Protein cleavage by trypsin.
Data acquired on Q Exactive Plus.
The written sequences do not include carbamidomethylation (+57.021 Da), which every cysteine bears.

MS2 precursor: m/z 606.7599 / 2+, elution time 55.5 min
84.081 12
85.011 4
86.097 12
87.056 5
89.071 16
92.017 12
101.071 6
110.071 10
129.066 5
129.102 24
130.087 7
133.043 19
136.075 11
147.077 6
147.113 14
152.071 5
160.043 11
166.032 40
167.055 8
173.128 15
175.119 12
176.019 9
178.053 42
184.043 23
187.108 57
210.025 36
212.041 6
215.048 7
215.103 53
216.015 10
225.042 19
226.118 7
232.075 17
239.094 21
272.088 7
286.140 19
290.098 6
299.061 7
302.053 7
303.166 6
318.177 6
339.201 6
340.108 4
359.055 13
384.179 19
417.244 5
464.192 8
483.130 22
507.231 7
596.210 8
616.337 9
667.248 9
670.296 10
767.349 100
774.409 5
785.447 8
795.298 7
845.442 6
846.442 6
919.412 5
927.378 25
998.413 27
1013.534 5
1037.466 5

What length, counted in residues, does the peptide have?
A total of 10 residues.

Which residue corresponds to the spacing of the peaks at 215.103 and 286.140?
Gap of 71.037 observed, consistent with residue mass 71.037 for alanine (A).

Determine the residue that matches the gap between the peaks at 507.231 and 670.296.
A gap of 163.065 fits tyrosine (Y), residue mass 163.063.

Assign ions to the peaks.
175.119 y1 +R, 507.231 y4 +CTA, 670.296 y5 +Y, 767.349 y6 +P, 384.179 y6(2+), 927.378 y7 +C, 464.192 y7(2+), 998.413 y8 +A, 215.103 b2 +DV, 286.140 b3 +A, 187.108 a2, 133.043 immonium C(cam), 136.075 immonium Y

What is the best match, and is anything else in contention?
DVACPYCTAR
Confidence: high
Could also be: none

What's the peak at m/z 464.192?
m/z 464.192 is y7(2+): the last 7 residues (CPYCTAR), charge 2+.